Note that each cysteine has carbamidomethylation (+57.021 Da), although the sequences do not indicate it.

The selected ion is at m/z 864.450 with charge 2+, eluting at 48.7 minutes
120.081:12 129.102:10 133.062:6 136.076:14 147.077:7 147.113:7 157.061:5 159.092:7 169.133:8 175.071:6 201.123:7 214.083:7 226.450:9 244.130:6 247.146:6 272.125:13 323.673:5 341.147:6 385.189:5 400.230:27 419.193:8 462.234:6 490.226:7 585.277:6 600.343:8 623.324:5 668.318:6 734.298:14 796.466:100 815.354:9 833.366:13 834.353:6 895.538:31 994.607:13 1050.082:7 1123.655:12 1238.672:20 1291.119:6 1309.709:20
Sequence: DGVFADEVVPVSIPQR
Probability: 0.99
Chemical formula: C77H122N20O25; Theoretical neutral mass: 1726.8890 Da; Explained intensity: 70%; Backbone bonds with an ion: 9 of 15; Neutral mass: 1726.885 Da; Order not fixed by the main ion series: D1-V3, P10-V11, S12-I13, P14-R16
Explained peaks:
120.081 12 imm(F)
129.102 10 ?
133.062 6 ?
136.076 14 ?
147.077 7 ?
147.113 7 ?
157.061 5 ?
159.092 7 ?
169.133 8 ?
175.071 6 ?
201.123 7 int SI
214.083 7 ?
226.450 9 ?
244.130 6 a(3)+
247.146 6 int VF
272.125 13 b(3)+
323.673 5 ?
341.147 6 ?
385.189 5 ?
400.230 27 y(3)+
419.193 8 b(4)+
462.234 6 a(5)+
490.226 7 b(5)+
585.277 6 ?
600.343 8 y(5)+
623.324 5 ?
668.318 6 ?
734.298 14 b(7)+
796.466 100 y(7)+
815.354 9 b(8)-H2O+
833.366 13 b(8)+
834.353 6 ?
895.538 31 y(8)+
994.607 13 y(9)+
1050.082 7 ?
1123.655 12 y(10)+
1238.672 20 y(11)+
1291.119 6 ?
1309.709 20 y(12)+

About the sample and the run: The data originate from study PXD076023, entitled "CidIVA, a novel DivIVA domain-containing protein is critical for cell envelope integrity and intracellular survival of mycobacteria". Recorded for this sample: organism: Mycobacterium smegmatis; material: cell lysate immunoprecipitate; treatment: anti-FLAG pull-down; time: 12 h growth. Digested with trypsin. Precursors were fragmented using HCD; instrument: orbitrap.